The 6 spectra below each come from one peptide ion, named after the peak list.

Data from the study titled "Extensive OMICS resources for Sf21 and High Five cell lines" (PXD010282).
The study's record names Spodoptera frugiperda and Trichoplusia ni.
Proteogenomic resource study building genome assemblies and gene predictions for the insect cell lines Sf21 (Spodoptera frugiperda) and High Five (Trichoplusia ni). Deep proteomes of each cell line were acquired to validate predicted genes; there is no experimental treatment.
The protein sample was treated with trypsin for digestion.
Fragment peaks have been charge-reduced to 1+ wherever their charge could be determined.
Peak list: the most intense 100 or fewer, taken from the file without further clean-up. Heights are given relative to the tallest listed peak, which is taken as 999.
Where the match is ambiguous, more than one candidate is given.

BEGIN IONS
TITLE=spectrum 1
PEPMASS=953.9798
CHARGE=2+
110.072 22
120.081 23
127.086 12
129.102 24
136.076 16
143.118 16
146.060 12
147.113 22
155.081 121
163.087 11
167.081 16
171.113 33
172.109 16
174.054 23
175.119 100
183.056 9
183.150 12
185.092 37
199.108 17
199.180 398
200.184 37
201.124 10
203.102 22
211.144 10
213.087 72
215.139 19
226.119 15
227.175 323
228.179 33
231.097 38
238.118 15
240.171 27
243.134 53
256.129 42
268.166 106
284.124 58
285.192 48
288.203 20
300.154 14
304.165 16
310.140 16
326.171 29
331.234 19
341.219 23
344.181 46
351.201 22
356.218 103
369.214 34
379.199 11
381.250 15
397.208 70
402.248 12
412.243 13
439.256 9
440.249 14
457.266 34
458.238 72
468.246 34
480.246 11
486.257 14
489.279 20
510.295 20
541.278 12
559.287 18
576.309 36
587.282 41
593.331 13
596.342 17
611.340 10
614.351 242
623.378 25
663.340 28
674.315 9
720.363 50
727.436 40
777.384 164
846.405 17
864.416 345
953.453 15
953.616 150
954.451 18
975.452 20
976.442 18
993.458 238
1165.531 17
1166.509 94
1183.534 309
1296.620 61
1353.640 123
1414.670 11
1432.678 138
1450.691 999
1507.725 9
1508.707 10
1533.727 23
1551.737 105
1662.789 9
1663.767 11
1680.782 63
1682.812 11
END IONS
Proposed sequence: IIETPGLW[Trp->Kynurenin]ESGGSSSNIR [probable]
Formula: C81H131N23O30
Bond coverage: 16 of 17
Protein match: Ras-related protein Rab-18 (LOC118269886, A0A2H1W832)
Protein positions: 170-187
Interpreted peaks: 1450.691 = y14; 199.180 = a2; 864.416 = y9; 227.175 = b2; 1183.534 = y11; 993.458 = y10; 777.384 = y8; 1432.678 = y14-H2O; 1353.640 = y13; 155.081 = internal-PG; 268.166 = internal-PGL; 1551.737 = y15; 356.218 = b3; 175.119 = y1; 1166.509 = y11-NH3; 458.238 = internal-PGLW[Trp->Kynurenin]; 213.087 = internal-ET-H2O; 1680.782 = y16; 1296.620 = y12; 243.134 = internal-IE; 720.363 = y7; 344.181 = internal-IET; 256.129 = internal-TPG; 587.282 = internal-PGLW[Trp->Kynurenin]E; 231.097 = internal-ET; 200.184 = a2 iso1; 576.309 = y5; 369.214 = internal-TPGL; 457.266 = b4; 228.179 = b2 iso1; 171.113 = internal-GL; 326.171 = internal-IET-H2O; 663.340 = y6; 1533.727 = y15-H2O; 203.102 = internal-ET-CO; 489.279 = y4; 288.203 = y2; 975.452 = y10-H2O; 215.139 = internal-IE-CO; 559.287 = y5-NH3; 976.442 = y10-NH3; 1165.531 = y11-H2O; 846.405 = y9-H2O; 199.108 = internal-TP; 143.118 = internal-GL-CO; 304.165 = internal-LW[Trp->Kynurenin]; 238.118 = internal-TPG-H2O; 593.331 = b6-H2O; 127.086 = internal-PG-CO; 402.248 = y3; 1663.767 = y16-NH3; 611.340 = b6; 674.315 = internal-PGLW[Trp->Kynurenin]ES; 439.256 = b4-H2O

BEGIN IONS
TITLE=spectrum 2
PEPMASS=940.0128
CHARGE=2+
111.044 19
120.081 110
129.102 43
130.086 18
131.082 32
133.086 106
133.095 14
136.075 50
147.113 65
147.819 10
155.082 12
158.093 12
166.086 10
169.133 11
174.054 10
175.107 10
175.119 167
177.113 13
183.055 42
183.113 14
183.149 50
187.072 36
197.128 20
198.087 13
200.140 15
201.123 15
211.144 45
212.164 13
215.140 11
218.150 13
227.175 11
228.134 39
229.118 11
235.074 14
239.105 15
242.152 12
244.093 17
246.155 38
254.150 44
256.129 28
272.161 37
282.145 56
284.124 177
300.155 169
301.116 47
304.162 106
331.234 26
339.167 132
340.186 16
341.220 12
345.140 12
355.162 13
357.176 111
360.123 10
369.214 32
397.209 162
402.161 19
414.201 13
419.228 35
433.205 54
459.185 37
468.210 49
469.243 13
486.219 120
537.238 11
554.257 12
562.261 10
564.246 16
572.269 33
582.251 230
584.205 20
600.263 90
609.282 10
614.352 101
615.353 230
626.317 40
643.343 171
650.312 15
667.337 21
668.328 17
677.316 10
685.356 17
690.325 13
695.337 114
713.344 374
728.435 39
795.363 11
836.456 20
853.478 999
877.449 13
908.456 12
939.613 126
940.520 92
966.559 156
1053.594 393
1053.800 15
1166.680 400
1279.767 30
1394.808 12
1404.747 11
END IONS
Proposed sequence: [Formyl]-IGTGENILSIPLPIEER [probable]
Formula: C83H139N21O28
Bond coverage: 12 of 16
Interpreted peaks: 853.478 = y7; 1166.680 = y10; 1053.594 = y9; 713.344 = b7; 582.251 = b6-H2O; 643.343 = y5; 300.155 = b3; 175.119 = y1; 966.559 = y8; 339.167 = b4-H2O; 486.219 = b5; 695.337 = b7-H2O; 357.176 = b4; 304.162 = y2; 600.263 = b6; 282.145 = b3-H2O; 433.205 = y3; 183.149 = internal-IP-CO; 468.210 = b5-H2O; 301.116 = internal-GEN; 211.144 = internal-IP; 626.317 = y5-NH3; 228.134 = internal-NI; 272.161 = a3; 187.072 = internal-GE; 572.269 = a6; 1279.767 = y11; 836.456 = y7-NH3; 402.161 = internal-TGEN; 244.093 = internal-EN; 685.356 = a7; 340.186 = internal-PIE; 200.140 = internal-NI-CO; 201.123 = internal-LS; 183.113 = internal-LS-H2O; 414.201 = internal-GENI; 345.140 = internal-GTGE; 341.220 = internal-NIL; 158.093 = y1-NH3; 227.175 = internal-IL

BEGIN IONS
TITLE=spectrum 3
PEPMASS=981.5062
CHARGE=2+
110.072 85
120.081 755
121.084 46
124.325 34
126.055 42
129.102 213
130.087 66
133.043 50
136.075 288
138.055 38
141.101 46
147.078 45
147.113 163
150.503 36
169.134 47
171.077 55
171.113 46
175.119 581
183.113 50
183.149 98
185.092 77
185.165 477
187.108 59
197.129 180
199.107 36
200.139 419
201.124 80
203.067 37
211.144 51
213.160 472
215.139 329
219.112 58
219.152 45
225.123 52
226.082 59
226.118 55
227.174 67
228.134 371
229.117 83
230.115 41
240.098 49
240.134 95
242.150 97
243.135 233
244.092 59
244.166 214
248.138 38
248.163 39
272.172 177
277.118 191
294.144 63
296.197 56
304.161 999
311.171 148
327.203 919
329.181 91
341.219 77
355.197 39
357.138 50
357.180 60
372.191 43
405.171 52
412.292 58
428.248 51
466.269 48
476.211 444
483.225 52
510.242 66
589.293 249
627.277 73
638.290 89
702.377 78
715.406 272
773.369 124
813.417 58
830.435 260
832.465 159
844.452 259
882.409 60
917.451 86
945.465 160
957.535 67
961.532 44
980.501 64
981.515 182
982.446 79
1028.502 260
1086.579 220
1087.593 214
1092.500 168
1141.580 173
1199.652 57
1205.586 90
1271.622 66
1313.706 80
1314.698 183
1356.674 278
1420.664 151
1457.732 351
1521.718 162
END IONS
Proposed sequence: EIFEQNLELEGLQLER picked at isotope +2 [probable]
Formula: C86H138N22O30
Bond coverage: 9 of 15
Interpreted peaks: 304.161 = y2; 120.081 = immonium F; 175.119 = y1; 215.139 = a2; 715.406 = y6; 844.452 = y7; 243.135 = b2; 1086.579 = y9; 1314.698 = y11 iso1; 1313.706 = y11; 957.535 = y8; 980.501 = prec²⁺; 357.180 = internal-NLE; 1199.652 = y10; 225.123 = b2-H2O; 121.084 = immonium F iso1; 372.191 = b3-H2O
Further peaks fit a co-eluting peptide: VLNITSQIM[Oxidation]DQLLGDER/2 at m/z 981.00, with 213.160 = b2; 327.203 = b3; 476.211 = y4; 589.293 = y5; 702.377 = y6; 830.435 = y7; 945.465 = y8; 1092.500 = y9; 1205.586 = y10; 1521.718 = y13

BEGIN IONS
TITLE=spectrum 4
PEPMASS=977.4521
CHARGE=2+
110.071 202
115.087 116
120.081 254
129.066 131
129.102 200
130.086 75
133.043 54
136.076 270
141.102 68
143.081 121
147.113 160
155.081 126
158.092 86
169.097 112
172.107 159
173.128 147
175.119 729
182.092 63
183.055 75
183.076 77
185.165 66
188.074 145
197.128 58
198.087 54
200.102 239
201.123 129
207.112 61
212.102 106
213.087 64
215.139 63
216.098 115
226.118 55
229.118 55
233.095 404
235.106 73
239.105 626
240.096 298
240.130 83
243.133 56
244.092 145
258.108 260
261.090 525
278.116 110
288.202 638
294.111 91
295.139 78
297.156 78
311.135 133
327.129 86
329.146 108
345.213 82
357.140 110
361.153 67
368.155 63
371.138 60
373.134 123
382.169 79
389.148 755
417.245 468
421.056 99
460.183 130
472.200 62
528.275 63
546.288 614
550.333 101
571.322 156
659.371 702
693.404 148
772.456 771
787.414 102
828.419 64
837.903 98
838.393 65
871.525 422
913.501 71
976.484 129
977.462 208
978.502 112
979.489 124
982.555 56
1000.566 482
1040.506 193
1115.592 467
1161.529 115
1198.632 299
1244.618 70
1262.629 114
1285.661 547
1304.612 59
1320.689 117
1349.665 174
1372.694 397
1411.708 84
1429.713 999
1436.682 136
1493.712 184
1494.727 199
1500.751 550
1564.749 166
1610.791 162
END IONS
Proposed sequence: MEQAGSSM[Oxidation]DEVLLEEIR picked at isotope +1 [secure]
Formula: C79H133N21O32S2
Bond coverage: 15 of 16
Interpreted peaks: 1429.713 = y13-CH4SO; 772.456 = y6; 389.148 = b3; 175.119 = y1; 659.371 = y5; 288.202 = y2; 546.288 = y4; 1500.751 = y14-CH4SO; 1285.661 = y11-CH4SO; 261.090 = b2; 1000.566 = y8; 417.245 = y3; 1115.592 = y9; 871.525 = y7; 233.095 = a2; 1372.694 = y12-CH4SO; 1198.632 = y10-CH4SO; 240.096 = internal-EQ-H2O; 258.108 = internal-EQ; 200.102 = internal-QA; 1494.727 = y13 iso1; 1493.712 = y13; 1349.665 = y11; 1564.749 = y14; 172.107 = internal-QA-CO; 1436.682 = y12; 311.135 = internal-EQA-H2O; 129.066 = internal-AG; 460.183 = b4; 201.123 = internal-EV-CO; 216.098 = internal-AGS; 1262.629 = y10; 329.146 = internal-EQA; 837.903 = y15-H2O²⁺; 158.092 = y1-NH3; 1244.618 = y10-H2O; 361.153 = a3; 838.393 = y15-NH3²⁺; 215.139 = internal-LE-CO; 528.275 = y4-H2O; 371.138 = b3-H2O; 243.133 = internal-LE; 982.555 = y8-H2O; 229.118 = internal-EV; 198.087 = internal-AGS-H2O

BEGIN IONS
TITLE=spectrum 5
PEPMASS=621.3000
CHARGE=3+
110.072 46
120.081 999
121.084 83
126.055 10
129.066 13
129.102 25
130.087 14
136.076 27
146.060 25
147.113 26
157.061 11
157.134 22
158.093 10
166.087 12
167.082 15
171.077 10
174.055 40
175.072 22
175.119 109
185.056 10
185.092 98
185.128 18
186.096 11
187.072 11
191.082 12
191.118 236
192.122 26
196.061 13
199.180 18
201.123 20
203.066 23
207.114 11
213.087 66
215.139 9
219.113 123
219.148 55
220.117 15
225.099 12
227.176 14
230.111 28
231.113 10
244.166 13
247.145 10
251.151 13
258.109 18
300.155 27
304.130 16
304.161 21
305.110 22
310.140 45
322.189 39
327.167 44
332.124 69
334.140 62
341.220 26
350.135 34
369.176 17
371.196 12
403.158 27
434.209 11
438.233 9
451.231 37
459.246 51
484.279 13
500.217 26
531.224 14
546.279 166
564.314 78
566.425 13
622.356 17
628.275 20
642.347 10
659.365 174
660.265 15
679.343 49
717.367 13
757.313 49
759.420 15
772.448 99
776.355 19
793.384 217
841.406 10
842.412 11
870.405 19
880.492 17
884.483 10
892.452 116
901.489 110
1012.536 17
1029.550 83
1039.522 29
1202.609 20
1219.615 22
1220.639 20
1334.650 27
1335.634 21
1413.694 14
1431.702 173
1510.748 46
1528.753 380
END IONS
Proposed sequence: FADPPDW[Trp->Kynurenin]QEILSHFR [probable]
Formula: C86H120N22O25
Bond coverage: 13 of 14
Interpreted peaks: 120.081 = immonium F; 1528.753 = y12; 191.118 = a2; 659.365 = y5; 1431.702 = y11; 546.279 = y4; 219.113 = b2; 901.489 = y7; 175.119 = y1; 772.448 = y6; 185.092 = internal-DP-CO; 121.084 = immonium F iso1; 1029.550 = y8; 213.087 = internal-DP; 334.140 = b3; 459.246 = y3; 757.313 = internal-PPDW[Trp->Kynurenin]QE; 110.072 = immonium H; 1510.748 = y12-H2O; 310.140 = internal-DPP; 322.189 = y2; 403.158 = internal-PDW[Trp->Kynurenin]; 1334.650 = y10; 500.217 = internal-PPDW[Trp->Kynurenin]; 192.122 = a2 iso1; 1219.615 = y9; 628.275 = internal-PPDW[Trp->Kynurenin]Q; 201.123 = internal-LS; 258.109 = internal-QE; 199.180 = internal-IL-CO; 660.265 = internal-PDW[Trp->Kynurenin]QE; 220.117 = b2 iso1; 1413.694 = y11-H2O; 227.176 = internal-IL; 531.224 = internal-PDW[Trp->Kynurenin]Q; 484.279 = internal-QEIL; 225.099 = internal-SH; 371.196 = internal-QEI; 187.072 = internal-AD; 186.096 = internal-DP-CO iso1; 158.093 = y1-NH3

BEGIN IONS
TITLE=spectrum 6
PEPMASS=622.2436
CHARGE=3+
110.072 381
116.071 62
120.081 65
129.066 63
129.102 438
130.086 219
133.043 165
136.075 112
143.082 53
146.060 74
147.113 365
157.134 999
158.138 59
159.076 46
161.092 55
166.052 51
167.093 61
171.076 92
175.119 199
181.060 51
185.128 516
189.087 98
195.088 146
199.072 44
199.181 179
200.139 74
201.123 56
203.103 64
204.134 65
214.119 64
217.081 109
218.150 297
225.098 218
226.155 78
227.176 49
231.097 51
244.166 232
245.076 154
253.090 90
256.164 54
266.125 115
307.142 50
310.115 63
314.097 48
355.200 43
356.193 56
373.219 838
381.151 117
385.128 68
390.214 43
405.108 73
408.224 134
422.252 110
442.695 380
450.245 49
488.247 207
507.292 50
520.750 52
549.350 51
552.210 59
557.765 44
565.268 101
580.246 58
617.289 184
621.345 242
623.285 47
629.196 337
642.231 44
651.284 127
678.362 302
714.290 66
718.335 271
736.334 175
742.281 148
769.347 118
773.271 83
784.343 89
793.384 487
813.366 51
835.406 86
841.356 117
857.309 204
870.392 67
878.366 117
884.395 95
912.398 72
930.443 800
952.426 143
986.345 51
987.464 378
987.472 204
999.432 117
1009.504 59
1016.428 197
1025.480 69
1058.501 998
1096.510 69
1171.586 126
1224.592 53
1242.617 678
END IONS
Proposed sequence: SHC[Carbamidomethyl]EDIDEC[Carbamidomethyl]TEDPTR picked at isotope +1 [secure]
Formula: C71H110N22O33S2
Bond coverage: 11 of 14
Interpreted peaks: 373.219 = y3; 110.072 = immonium H; 629.196 = b5; 718.335 = y6; 225.098 = b2; 488.247 = y4; 857.309 = b7; 175.119 = y1; 617.289 = y5; 133.043 = immonium C(cam); 742.281 = b6; 878.366 = y7; 405.108 = internal-C[Carbamidomethyl]ED; 385.128 = b3; 714.290 = a6; 356.193 = y3-NH3; 986.345 = b8